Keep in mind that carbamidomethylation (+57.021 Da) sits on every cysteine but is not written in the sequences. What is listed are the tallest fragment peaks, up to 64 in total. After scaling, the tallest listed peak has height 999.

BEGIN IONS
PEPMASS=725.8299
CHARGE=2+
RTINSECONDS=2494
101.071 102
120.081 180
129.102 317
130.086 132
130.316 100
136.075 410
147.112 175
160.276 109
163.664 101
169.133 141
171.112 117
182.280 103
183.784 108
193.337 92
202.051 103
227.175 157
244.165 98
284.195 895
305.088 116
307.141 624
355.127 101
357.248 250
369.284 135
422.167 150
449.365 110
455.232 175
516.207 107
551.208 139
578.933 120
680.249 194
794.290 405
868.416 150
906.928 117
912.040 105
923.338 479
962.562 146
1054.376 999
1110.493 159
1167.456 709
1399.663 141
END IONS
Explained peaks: 129.102: y(1)-H2O | 130.086: y(1)-NH3 | 147.112: y(1) | 171.112: b(2) | 227.175: internal IL | 284.195: b(3) | 307.141: y(2) | 422.167: y(3) | 551.208: y(4) | 680.249: y(5) | 794.290: y(6) | 923.338: y(7) | 1054.376: y(8) | 1167.456: y(9)
Match: LGILMENEEDCK
How sure: 0.99
Alternative assignments: none in contention
Chemical formula: C59H99N15O23S2
Share of listed intensity explained: 61%
Backbone bonds with an ion: 10 of 11
Precursor neutral mass: 1449.645 Da
Termini: one end was not made by the enzyme

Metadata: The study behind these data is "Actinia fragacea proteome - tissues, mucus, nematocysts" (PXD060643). The sample material stems from Actinia fragacea. Sample details: extract: SDT buffer protein extract, trypsin digest. The peptides come from proteins digested with trypsin. Recorded on Q Exactive HF.